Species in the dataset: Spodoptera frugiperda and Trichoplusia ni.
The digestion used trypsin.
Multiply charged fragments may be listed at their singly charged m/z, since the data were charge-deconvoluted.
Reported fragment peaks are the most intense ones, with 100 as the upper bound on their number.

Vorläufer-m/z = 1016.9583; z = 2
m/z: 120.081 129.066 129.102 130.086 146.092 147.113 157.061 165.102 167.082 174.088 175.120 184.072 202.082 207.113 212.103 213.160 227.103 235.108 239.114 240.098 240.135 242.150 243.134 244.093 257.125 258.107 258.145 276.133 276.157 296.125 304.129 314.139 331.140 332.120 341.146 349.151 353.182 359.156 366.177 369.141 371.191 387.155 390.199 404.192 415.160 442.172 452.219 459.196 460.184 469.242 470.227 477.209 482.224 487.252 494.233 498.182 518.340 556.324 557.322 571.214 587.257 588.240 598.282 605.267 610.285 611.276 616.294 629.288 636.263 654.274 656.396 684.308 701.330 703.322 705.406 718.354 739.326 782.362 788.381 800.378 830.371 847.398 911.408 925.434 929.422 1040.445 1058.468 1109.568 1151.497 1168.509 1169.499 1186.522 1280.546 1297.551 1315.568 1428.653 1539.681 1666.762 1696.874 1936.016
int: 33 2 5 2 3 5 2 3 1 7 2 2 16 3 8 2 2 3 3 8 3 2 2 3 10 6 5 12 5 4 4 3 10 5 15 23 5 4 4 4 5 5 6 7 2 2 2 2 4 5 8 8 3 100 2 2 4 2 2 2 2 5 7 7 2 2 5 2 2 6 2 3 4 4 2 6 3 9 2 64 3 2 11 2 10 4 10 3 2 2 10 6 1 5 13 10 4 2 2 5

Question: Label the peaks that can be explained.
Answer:
y(1) +K 147.113
y(2) +E 276.157
y(3) +N 390.199
y(4) +P 487.252
y(5) +E 616.294
y(6) +S 703.322
y(7) +P 800.378
y(8) +E 929.422
y(9) +E 1058.468
y(10) +Q 1186.522
y(11) +E 1315.568
y(12) +L 1428.653
b(2) +NS 202.082
b(3) +F 349.151
b(4) +Q 477.209
b(5) +Q 605.267
b(6) +L 718.354
b(7) +E 847.398
y(1)-H2O 129.102
y(1)-NH3 130.086
y(2)-H2O 258.145
y(4)-H2O 469.242
y(4)-NH3 470.227
y(5)-H2O 598.282
y(7)-H2O 782.362
y(8)-H2O 911.408
y(9)-H2O 1040.445
y(10)-H2O 1168.509
y(10)-NH3 1169.499
y(11)-H2O 1297.551
y(13)-NH3 1539.681
y(14)-H2O 1666.762
b(2)-H2O 184.072
b(3)-H2O 331.140
b(4)-H2O 459.196
b(4)-NH3 460.184
b(5)-H2O 587.257
b(5)-NH3 588.240
b(6)-NH3 701.330
b(7)-NH3 830.371
a(2) 174.088
SF-CO internal 207.113
PN internal 212.103
EP internal 227.103
SF internal 235.108
EQ-H2O internal 240.098
QL internal 242.150
LE internal 243.134
NE internal 244.093
QQ internal 257.125
EQ internal 258.107
FQ internal 276.133
EPN internal 341.146
QLE-H2O internal 353.182
QLE internal 371.191
FQQ internal 404.192
PSEPNE internal 654.274
immonium F 120.081

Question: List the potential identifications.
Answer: NSFQQLEQEEPSEPNEK - very strong, 99%

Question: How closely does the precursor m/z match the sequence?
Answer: Error in ppm: 0.0 (calculated m/z 1016.9583).

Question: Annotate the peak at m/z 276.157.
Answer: m/z 276.157 is identified as y(2), representing the last 2 residues (EK), charge 1+.